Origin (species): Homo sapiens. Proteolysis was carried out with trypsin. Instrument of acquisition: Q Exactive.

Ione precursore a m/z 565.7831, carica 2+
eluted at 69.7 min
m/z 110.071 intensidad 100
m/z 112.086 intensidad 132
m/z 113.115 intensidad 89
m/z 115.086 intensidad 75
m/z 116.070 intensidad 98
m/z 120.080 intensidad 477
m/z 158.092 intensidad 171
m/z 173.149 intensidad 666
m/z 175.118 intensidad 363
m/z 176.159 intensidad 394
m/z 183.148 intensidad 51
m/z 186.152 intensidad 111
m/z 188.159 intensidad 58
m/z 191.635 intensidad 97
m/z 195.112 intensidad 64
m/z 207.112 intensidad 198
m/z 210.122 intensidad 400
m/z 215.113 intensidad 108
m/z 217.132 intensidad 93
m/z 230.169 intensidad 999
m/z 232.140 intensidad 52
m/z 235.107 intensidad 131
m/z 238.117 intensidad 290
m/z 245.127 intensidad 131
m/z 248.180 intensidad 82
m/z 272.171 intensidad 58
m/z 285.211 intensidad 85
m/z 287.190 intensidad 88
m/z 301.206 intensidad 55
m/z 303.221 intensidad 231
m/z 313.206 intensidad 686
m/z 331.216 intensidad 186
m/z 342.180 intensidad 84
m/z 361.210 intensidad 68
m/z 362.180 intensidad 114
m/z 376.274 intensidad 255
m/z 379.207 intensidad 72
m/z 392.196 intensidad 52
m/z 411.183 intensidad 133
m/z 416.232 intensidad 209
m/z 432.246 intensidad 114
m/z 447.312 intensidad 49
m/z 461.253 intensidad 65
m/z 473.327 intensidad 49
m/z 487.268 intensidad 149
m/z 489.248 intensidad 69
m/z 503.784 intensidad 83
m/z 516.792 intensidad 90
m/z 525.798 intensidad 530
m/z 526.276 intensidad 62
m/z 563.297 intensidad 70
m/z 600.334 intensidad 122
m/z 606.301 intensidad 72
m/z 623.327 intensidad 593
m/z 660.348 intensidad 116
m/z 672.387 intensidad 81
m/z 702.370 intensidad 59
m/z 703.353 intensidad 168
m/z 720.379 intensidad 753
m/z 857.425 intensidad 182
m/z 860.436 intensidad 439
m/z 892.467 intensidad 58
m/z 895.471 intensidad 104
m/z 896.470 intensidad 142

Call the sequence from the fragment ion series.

Precursor record: m/z 565.7831 | charge 2+ | neutral mass 1129.552 Da.

y series, read from the C-terminus, beginning at water plus a proton (19.018):
y1 175.118: +156.100 = R
y2 232.140: +57.022 = G
y3 379.207: +147.067 = F
y4 526.276: +147.069 = F
y5 623.327: +97.051 = P
y6 720.379: +97.052 = P
From the final y ion to the full peptide (MH+): 410.18 = T(+79.97) with the terminal +229.16

The matched peptide is (tmt)-T(ph)PPFFGR, calculated mass 1129.552 Da.

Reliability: firm, 99%
Peak assignments: 112.09 [immonium R-NH3], 120.08 [immonium F], 158.09 [y1-NH3], 175.12 [y1], 215.11 [y2-NH3], 230.17 [intact tag], 232.14 [y2], 342.18 [PPF internal], 362.18 [y3-NH3], 379.21 [y3], 392.20 [PFF internal], 411.18 [b1], 489.25 [PPFF internal], 516.79 [parent-H3PO4^2+], 526.28 [y4], 606.30 [y5-NH3], 623.33 [y5], 703.35 [y6-NH3], 720.38 [y6]